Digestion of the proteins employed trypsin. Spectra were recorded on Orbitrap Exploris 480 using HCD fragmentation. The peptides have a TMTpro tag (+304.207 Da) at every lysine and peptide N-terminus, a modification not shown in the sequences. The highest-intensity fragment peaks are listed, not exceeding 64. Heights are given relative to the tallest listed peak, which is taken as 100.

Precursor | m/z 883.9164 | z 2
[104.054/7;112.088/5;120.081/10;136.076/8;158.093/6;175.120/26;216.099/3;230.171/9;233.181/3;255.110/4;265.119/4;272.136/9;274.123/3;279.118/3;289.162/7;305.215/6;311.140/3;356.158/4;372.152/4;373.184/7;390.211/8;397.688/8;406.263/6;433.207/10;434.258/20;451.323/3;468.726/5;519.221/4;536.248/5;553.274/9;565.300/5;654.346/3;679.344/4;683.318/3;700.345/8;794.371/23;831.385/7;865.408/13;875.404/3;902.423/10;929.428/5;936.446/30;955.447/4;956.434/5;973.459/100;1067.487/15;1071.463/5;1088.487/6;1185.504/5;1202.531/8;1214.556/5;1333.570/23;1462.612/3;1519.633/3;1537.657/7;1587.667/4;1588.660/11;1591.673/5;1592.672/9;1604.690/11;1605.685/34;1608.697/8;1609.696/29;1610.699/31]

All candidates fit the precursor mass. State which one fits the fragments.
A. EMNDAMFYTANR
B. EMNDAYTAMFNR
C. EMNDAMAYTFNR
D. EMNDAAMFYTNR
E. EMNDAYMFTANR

D = EMNDAAMFYTNR.

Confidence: near certain, 99%
Peaks accounted for:
175.120  y1
289.162  y2
390.211  y3
553.274  y4
700.345  y5
831.385  y6
902.423  y7
973.459  y8
1088.487  y9
1202.531  y10
1333.570  y11
434.258  b1
565.300  b2
679.344  b3
794.371  b4
865.408  b5
936.446  b6
1067.487  b7
1214.556  b8
158.093  y1-NH3
272.136  y2-NH3
373.184  y3-NH3
536.248  y4-NH3
683.318  y5-NH3
955.447  y8-H2O
956.434  y8-NH3
1071.463  y9-NH3
1185.504  y10-NH3
406.263  a1
875.404  parent-NH3++
216.099  internal TN
265.119  internal YT
274.123  internal AAM
279.118  internal MF
311.140  internal FY
372.152  internal NDAA
104.054  immonium M
112.088  immonium R-NH3
120.081  immonium F
136.076  immonium Y
305.215  intact tag